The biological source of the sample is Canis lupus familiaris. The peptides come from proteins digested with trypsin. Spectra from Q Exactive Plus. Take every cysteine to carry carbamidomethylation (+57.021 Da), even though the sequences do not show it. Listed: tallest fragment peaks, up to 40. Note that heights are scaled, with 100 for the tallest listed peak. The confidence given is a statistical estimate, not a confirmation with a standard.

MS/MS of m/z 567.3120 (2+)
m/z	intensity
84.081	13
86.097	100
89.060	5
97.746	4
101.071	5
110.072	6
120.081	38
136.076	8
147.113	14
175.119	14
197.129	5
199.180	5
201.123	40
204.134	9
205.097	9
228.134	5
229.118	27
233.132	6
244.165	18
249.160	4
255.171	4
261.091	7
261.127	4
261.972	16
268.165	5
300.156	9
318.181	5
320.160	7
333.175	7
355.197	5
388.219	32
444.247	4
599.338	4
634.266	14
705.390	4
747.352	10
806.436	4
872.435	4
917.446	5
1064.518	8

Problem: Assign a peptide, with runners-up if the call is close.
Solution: DLVTAFVPSGK, near certain

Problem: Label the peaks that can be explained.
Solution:
L/I immonium	86.097
a2	201.123
F immonium	120.081
y4	388.219
b2	229.118
y1	147.113
K-NH3 immonium	84.081
y2	204.134
internal TAF	320.160
internal VP	197.129
internal AFV	318.181
y7	705.390
y8	806.436